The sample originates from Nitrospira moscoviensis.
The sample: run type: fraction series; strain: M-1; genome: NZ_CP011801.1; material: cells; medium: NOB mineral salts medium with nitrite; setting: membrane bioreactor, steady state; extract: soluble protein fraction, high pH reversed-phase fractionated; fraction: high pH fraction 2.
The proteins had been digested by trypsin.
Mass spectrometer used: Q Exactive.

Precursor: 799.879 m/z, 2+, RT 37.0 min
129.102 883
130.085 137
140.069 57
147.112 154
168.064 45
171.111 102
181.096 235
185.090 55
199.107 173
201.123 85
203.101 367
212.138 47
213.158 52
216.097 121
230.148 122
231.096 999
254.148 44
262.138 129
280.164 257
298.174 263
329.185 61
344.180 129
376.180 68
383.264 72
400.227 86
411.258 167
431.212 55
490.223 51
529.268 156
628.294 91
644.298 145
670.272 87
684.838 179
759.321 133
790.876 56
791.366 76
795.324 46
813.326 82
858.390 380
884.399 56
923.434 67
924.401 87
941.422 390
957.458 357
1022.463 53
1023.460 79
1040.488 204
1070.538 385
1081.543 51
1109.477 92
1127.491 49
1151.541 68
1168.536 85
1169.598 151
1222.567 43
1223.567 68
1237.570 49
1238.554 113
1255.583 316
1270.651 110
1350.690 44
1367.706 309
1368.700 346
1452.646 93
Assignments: no ion series assigned
Proposed peptide: no peptide assigned
Measured neutral mass: 1597.743 Da